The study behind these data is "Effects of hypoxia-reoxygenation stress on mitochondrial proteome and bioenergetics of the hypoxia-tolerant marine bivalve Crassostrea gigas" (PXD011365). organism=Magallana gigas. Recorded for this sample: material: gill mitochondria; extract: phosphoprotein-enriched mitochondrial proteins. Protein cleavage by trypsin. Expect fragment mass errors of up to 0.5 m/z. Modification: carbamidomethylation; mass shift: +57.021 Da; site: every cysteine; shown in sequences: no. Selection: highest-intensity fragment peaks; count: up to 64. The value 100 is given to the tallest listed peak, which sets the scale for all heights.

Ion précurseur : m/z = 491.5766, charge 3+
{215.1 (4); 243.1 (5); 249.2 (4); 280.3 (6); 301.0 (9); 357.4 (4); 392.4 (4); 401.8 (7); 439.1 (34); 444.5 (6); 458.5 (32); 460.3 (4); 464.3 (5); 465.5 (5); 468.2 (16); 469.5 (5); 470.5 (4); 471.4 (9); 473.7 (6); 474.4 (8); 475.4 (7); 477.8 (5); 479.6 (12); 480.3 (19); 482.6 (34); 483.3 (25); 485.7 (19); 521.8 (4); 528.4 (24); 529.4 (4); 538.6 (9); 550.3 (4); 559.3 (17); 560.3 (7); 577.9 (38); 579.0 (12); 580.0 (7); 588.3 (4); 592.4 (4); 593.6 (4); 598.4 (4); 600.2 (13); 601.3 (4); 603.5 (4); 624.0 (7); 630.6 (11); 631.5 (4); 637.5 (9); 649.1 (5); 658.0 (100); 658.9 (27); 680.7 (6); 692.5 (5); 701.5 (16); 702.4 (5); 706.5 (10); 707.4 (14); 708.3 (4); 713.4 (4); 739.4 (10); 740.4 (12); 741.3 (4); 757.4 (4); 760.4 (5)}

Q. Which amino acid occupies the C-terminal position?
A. Residue: lysine (K).

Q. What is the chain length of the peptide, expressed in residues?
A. Its length is 14 residues.

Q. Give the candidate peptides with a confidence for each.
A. ASCVTQLLSDGHGK
Probability: 0.98

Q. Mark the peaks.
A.
301.0,y6^2 or b3-18
439.1,y12^3
468.2,y13^3
477.8,y9^2
485.7,p-18^3
528.4,y10^2
538.6,b10^2
577.9,y11^2
600.2,y6
601.3,y6 13C
658.0,y12^2
701.5,y13^2
713.4,y7
760.4,b7

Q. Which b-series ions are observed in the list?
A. b7 and b10.

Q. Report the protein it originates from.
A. TROVE domain-containing protein (A0A8W8KW10), residues 38 to 51 (other genes whose proteins hold it: 1).

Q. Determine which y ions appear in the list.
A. y6, y7, y9, y10, y11, y12 and y13.

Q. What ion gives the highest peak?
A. Ion y12^2 is the peak at m/z 658.0: the last 12 residues (CVTQLLSDGHGK), charge 2+.